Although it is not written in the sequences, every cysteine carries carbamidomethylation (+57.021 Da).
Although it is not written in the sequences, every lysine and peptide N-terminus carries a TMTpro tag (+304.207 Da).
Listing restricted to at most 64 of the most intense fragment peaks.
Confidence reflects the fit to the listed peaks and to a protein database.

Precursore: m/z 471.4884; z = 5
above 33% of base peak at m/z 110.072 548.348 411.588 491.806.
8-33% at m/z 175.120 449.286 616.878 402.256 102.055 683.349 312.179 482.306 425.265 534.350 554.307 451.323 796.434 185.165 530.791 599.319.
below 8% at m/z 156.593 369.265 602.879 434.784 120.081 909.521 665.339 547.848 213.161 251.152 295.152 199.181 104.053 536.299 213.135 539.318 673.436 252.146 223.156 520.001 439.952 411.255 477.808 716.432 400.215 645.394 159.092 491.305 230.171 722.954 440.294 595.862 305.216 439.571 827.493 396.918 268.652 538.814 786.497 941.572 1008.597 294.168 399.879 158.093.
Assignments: 175.120: y1; 312.179: y2; 156.593: y2++; 425.265: y3; 213.135: y3++; 554.307: y4; 683.349: y5; 796.434: y6; 909.521: y7; 1008.597: y8; 369.265: b1++; 434.784: b2++; 491.806: b3++; 548.348: b4++; 616.878: b5++; 411.588: b5+++; 449.286: b6+++; 722.954: b7++; 482.306: b7+++; 520.001: b8+++; 158.093: y1-NH3; 294.168: y2-H2O; 295.152: y2-NH3; 536.299: y4-H2O; 268.652: y4-H2O++; 665.339: y5-H2O; 185.165: int. LV-CO; 213.161: int. LV; 223.156: int. LH-CO; 251.152: int. LH; 102.055: imm(E); 104.053: imm(M); 110.072: imm(H); 305.216: whole tag
Best hit: KMNLHLVLIEELHR
Confidence in the match: 99%
Formula: C94[13C]14H183N25[15N]4O26S; Calculated mass: 2352.3961 Da; Precursor error: +4.0 ppm; Bond coverage: 13 of 13; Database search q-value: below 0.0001; From protein: Exocyst complex component 4 (Exoc4, O35382); Location: 185-198

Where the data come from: Taxon: Mus musculus. Recorded for this sample: material: medial prefrontal cortex. The protease here was trypsin. What were the spectra measured on? Orbitrap Fusion Lumos.